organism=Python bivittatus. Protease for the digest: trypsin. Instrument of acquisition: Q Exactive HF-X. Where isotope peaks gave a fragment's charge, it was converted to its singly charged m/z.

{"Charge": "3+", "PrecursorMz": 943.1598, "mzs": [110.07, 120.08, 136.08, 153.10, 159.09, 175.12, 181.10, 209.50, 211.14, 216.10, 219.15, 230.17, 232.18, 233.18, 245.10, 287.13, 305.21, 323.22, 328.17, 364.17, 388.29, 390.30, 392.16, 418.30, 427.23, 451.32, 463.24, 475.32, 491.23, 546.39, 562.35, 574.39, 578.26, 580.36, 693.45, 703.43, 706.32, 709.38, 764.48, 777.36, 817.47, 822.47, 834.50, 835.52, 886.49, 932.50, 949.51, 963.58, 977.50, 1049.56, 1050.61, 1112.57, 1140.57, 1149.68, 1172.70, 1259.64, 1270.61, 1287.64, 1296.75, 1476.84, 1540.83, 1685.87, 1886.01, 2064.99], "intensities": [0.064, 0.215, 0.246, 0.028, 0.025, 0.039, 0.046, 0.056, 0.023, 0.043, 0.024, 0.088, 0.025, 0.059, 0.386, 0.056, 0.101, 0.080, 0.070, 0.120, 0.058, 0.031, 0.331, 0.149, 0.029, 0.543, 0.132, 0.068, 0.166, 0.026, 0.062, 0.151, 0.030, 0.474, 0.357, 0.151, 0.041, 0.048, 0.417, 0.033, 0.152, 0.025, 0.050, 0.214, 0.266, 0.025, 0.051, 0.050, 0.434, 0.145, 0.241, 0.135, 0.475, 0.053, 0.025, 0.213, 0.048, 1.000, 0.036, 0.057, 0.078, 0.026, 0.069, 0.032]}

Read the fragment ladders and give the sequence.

Precursor at m/z 943.1598 and 3+, hence neutral mass 2826.458 Da.

y series (read from the C-terminus; start 19.018, water plus a proton):
y1 451.32: +432.30 = K(+304.21)
y2 580.36: +129.04 = E
y3 693.45: +113.09 = L/I
y4 764.48: +71.03 = A
y5 835.52: +71.04 = A
y6 963.58: +128.06 = Q
y7 1050.61: +87.03 = S
y8 1149.68: +99.07 = V
y9 1296.75: +147.07 = F
y11 1540.83: +244.08 = a gap, perhaps D + E, or M(+15.99) + P
Taking the last y ion from MH+ leaves 1286.63 = unidentified residues

The b ions, taken from the N-terminus, build up from a proton (1.007):
b1 418.30: +417.29 = L/I with the terminal +304.21
b2 475.32: +57.02 = G
b3 574.39: +99.07 = V
b4 703.43: +129.04 = E
b5 817.47: +114.04 = N
b6 977.50: +160.03 = C(+57.02)
b7 1140.57: +163.07 = Y
b8 1287.64: +147.07 = F

Sequence with mass gaps: (tmtpro)-LGVENC(cam)YF[244.08]FVSQAALEK(tmtpro). L = Leu or Ile.

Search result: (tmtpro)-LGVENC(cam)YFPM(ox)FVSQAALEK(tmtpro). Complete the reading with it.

Gap 244.08 -> PM(ox) (244.088)
Total: 2826.458 Da calculated, 2826.458 Da from the precursor.

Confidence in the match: confident, 99%
Identified fragments: 1287.64 b8+, 451.32 y1+, 1140.57 b7+, 580.36 y2+, 977.50 b6+, 764.48 y4+, 245.10 int PM(ox), 693.45 y3+, 392.16 int FPM(ox), 136.08 Y immonium, 1050.61 y7+, 120.08 F immonium, 835.52 y5+, 1259.64 a8+, 491.23 int PM(ox)FV, 817.47 b5+, 703.43 b4+, 574.39 b3+, 418.30 b1+, 1112.57 a7+, 305.21 cleaved tag, 1540.83 y11+, 475.32 b2+, 562.35 y2-H2O+, 1476.84 y11-CH4SO+, 287.13 int SQA, 1149.68 y8+, 949.51 a6+, 963.58 y6+, 1270.61 b8-NH3+, 216.10 int SQ, 706.32 int PM(ox)FVSQ, 1296.75 y9+, 390.30 a1+, 578.26 int PM(ox)FVS, 546.39 a3+